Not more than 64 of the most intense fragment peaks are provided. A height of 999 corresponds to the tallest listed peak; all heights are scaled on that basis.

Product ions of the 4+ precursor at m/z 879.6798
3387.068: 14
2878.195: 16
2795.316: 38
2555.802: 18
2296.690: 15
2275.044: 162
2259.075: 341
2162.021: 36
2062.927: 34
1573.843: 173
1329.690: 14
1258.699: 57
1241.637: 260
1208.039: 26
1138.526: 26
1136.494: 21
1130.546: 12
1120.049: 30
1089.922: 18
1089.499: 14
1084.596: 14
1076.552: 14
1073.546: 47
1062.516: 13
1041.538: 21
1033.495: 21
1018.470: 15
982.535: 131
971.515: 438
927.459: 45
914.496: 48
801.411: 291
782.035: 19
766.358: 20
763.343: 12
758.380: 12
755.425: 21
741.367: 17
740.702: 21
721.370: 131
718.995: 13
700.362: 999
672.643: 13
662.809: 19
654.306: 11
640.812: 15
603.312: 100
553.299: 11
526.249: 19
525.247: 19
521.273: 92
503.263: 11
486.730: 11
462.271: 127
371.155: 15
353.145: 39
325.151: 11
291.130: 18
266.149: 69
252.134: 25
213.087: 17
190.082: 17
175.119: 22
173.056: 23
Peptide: GAMPPAPVPPGTPAPPGPATM(ox)MPDGTLGLTPPTTER with a sodium ion in place of a proton (+21.982 Da); the site is not settled - speculative, 20%; or GAMPPAPVPPGTPAPPGPATMM(ox)PDGTLGLTPPTTER + a sodium ion in place of a proton (+21.982 Da) (site open) - speculative, 20%
Positional isomers that this scan does not fully resolve.
Precursor neutral mass: 3514.690 Da
Assignments for the leading candidate: y1 at 175.119 | internal-PPG at 252.134 | internal-PPA at 266.149 | internal-PPAPV at 462.271 | internal-PPGTPA at 521.273 | b6 at 525.247 | internal-PPTTE at 526.249 | y5 at 603.312 | y6 at 700.362 | b8 at 721.370 | y7 at 801.411 | y8 at 914.496 | y9 at 971.515 | b12 at 1073.546 | y10 at 1084.596 | y21++ at 1089.499 | b14 at 1241.637 | y20-H2O at 2062.927 | y22 at 2275.044 | y28 at 2795.316

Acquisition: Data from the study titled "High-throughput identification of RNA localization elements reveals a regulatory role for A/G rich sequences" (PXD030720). Species: Mus musculus. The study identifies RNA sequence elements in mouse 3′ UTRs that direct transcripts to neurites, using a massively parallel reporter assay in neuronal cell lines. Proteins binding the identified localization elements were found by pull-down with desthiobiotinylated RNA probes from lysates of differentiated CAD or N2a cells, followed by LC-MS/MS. Digestion of the proteins employed trypsin. Analysis was carried out on Q Exactive HF. These are deconvoluted peaks, so an ion of higher charge, the precursor included, can appear at its 1+ m/z.